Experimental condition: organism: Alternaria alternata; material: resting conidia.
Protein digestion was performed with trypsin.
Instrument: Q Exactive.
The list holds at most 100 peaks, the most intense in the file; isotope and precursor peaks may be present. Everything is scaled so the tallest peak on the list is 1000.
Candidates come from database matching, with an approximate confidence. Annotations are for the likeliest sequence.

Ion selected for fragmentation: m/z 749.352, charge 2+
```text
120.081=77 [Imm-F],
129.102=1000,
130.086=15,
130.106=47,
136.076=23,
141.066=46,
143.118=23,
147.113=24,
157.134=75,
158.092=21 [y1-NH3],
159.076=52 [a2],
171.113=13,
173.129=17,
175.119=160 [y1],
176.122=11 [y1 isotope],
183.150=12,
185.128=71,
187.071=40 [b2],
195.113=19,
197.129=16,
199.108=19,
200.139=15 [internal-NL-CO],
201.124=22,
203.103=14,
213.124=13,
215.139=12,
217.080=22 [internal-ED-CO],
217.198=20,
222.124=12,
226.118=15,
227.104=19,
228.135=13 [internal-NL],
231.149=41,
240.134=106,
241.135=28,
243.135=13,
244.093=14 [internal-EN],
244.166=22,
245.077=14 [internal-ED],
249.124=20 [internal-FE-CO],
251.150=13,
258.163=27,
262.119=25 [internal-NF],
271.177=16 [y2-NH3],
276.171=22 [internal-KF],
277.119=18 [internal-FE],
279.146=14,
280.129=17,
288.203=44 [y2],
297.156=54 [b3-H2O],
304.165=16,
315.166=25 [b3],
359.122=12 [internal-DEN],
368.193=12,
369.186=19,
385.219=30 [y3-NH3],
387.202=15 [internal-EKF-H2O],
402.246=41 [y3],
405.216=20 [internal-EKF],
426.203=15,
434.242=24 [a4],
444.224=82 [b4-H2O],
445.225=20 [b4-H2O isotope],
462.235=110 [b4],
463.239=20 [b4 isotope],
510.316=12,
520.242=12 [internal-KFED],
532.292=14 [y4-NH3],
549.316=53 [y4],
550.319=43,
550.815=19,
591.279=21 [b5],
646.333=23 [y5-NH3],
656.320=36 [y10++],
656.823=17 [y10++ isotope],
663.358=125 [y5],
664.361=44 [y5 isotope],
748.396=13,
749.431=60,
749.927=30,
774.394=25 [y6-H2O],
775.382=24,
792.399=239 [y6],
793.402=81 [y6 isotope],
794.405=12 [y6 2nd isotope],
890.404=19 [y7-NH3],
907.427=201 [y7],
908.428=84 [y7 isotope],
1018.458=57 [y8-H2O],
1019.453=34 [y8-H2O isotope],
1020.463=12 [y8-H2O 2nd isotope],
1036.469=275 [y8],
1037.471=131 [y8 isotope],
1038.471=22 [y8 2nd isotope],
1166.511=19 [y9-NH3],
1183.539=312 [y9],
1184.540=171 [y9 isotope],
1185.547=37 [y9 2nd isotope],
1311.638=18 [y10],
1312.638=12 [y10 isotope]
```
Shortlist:
* GEKFEDENFNLR 0.99
Modifications: none
Formula: C65H96N18O23
Calculated mass: 1496.6896 Da
Intensity explained: 60%
Measured neutral mass: 1496.689 Da
Peptide ends: one end was not made by the enzyme